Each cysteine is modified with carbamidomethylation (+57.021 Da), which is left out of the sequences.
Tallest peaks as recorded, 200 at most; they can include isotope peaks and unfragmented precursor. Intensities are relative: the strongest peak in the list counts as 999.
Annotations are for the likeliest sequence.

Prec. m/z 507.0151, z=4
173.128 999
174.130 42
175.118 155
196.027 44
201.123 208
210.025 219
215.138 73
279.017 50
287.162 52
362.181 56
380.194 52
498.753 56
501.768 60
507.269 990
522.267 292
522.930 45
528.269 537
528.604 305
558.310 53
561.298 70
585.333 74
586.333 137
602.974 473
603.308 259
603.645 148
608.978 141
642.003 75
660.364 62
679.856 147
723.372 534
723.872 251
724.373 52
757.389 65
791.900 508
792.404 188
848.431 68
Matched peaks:
m/z 175.118: y1 +R
m/z 561.298: y5
m/z 660.364: y6 +V
m/z 501.768: y9++ +ARD
m/z 558.310: y10++ +I
m/z 679.856: y12++ +NE
m/z 723.372: y13++ +S
m/z 791.900: y14++ +H
m/z 528.269: y14+++
m/z 848.431: y15++ +I
m/z 608.978: y16+++ +E
m/z 642.003: y17+++ +V
m/z 201.123: b2 +TV
m/z 757.389: y7-H2O
m/z 173.128: a2
m/z 362.181: EIH-H2O internal
m/z 380.194: EIH internal
m/z 174.130: a2 isotope
m/z 528.604: y14+++ isotope
m/z 723.872: y13++ isotope
m/z 724.373: y13++ 2nd isotope
m/z 792.404: y14++ isotope
Assignment: TVEIHSNEIARDVGETVR, secure
PTMs: none
Theoretical neutral mass: 2024.0287 Da
Precursor mass error: +1.3 ppm
Cleavages seen: 11 of 17
Protein: Alkyl hydroperoxide reductase C (ahpC, Q02UU0)
Protein positions: 133-150
Protein's organism: Pseudomonas aeruginosa
Order taken from the database: N7-E8, A10-D12, G14-V17

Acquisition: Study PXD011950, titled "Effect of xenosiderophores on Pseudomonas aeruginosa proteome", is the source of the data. Biological source: Pseudomonas aeruginosa PAO1. Cells lysed by sonication; protein precipitated with ammonium acetate in methanol, reduced, alkylated and digested with trypsin; nanoLC-MS/MS on an EASY-nLC 1000 with a Q Exactive Plus, label-free shotgun proteomics. Conditions of this sample: strain: PAO1; material: cell lysate; medium: iron-starvation medium. The digestion used trypsin.